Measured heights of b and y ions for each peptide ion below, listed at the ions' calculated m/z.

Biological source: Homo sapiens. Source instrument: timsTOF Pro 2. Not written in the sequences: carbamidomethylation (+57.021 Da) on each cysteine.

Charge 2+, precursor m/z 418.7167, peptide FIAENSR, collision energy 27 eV
* 261.160; 0.072 b2
* 262.151; 0.010 y2
* 332.197; 0.010 b3
* 376.194; 0.130 y3
* 461.239; 0.040 b4
* 505.237; 0.127 y4
* 576.274; 1.000 y5
* 662.314; 0.019 b6
* 689.358; 0.135 y6

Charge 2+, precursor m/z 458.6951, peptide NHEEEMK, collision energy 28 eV
* 252.109; 0.435 b2
* 278.153; 0.266 y2
* 381.152; 0.262 b3
* 407.196; 0.179 y3
* 510.194; 0.510 b4
* 536.238; 0.317 y4
* 639.237; 1.000 b5
* 665.281; 0.672 y5
* 770.277; 0.228 b6
* 802.340; 0.152 y6

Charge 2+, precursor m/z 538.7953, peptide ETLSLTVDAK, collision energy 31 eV
* 218.150; 0.270 y2
* 231.098; 0.242 b2
* 333.177; 0.646 y3
* 431.214; 0.264 b4
* 432.245; 0.315 y4
* 533.293; 0.579 y5
* 544.298; 0.062 b5
* 646.377; 1.000 y6
* 733.409; 0.843 y7
* 846.493; 0.298 y8

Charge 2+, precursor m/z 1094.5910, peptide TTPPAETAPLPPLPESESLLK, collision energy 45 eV
* 260.197; 0.778 y2
* 468.245; 0.289 b5
* 597.288; 1.000 b6
* 698.336; 0.511 b7
* 769.373; 1.000 b8
* 979.509; 0.778 b10
* 1419.809; 0.244 y13

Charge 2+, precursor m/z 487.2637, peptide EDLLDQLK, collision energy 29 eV
* 245.077; 0.268 b2
* 260.197; 0.450 y2
* 358.161; 0.125 b3
* 388.255; 0.225 y3
* 503.282; 1.000 y4
* 616.366; 0.511 y5
* 729.451; 0.420 y6
* 844.477; 0.221 y7

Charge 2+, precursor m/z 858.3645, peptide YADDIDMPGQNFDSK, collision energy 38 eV
* 234.145; 0.196 y2
* 349.172; 0.564 y3
* 350.135; 0.235 b3
* 465.162; 1.000 b4
* 496.240; 0.274 y4
* 578.246; 0.207 b5
* 610.283; 0.140 y5
* 693.273; 0.469 b6
* 738.342; 0.056 y6
* 795.363; 0.184 y7
* 824.313; 0.190 b7
* 892.416; 0.771 y8
* 978.387; 0.129 b9
* 1023.456; 0.168 y9
* 1138.483; 0.145 y10
* 1220.489; 0.056 b11

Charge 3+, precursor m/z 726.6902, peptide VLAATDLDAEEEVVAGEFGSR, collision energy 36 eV
* 213.160; 0.178 b2
* 262.151; 0.393 y2
* 284.197; 0.304 b3
* 319.172; 0.452 y3
* 355.234; 0.081 b4
* 411.709; 0.341 y8++
* 466.241; 0.474 y4
* 571.309; 0.422 b6
* 595.283; 0.259 y5
* 652.305; 1.000 y6
* 684.393; 0.326 b7
* 723.342; 0.844 y7
* 799.420; 0.185 b8
* 822.410; 0.570 y8
* 861.894; 0.170 y16++
* 870.457; 0.319 b9
* 921.479; 0.074 y9
* 999.499; 0.252 b10
* 1050.521; 0.178 y10
* 1128.542; 0.074 b11
* 1179.564; 0.089 y11

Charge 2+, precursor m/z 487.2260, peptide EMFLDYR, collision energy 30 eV
* 261.090; 0.097 b2
* 338.182; 0.933 y2
* 408.159; 0.202 b3
* 453.209; 0.554 y3
* 566.293; 1.000 y4
* 713.362; 0.951 y5
* 844.402; 0.090 y6